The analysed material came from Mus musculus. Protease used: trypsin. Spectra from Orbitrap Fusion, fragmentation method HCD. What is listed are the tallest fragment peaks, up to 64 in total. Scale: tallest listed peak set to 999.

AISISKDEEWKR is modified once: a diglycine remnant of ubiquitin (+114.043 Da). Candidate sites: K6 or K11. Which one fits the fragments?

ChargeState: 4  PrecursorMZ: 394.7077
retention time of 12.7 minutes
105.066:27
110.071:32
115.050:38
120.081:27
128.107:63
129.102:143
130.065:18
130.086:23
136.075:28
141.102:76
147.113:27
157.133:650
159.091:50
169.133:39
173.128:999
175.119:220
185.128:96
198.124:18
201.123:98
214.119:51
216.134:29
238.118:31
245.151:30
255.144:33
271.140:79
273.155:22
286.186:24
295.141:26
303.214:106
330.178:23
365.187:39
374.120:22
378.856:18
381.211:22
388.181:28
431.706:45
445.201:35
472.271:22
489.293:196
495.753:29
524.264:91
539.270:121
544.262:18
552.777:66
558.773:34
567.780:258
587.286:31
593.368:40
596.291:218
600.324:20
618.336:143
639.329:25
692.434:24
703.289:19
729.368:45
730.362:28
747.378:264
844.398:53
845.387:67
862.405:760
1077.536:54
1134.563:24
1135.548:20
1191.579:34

The evidence from y3 at 489.293, y5 at 747.378 and y6 at 862.405 fits K6 and not K11. The modified site is K6, giving AISISK(+114.04)DEEWKR.

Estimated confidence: confident, 99%
Annotation: IS-CO internal = 173.128 | y6 = 862.405 | a2 = 157.133 | y5 = 747.378 | y1 = 175.119 | y8^2+ = 596.291 | y3 = 489.293 | y4 = 618.336 | y2 = 303.214 | IS internal = 201.123 | b2 = 185.128 | y7^2+ = 552.777 | y6-H2O = 844.398 | imm(W) = 159.091 | y5-H2O = 729.368 | y6^2+ = 431.706 | y5-H2O^2+ = 365.187 | SK(+114.04)D internal = 445.201 | y8 = 1191.579 | y8-H2O^2+ = 587.286 | y3^2+ = 245.151 | y2-NH3 = 286.186 | SK(+114.04) internal = 330.178 | DEE internal = 374.120 | y4-H2O = 600.324 | b9^2+ = 544.262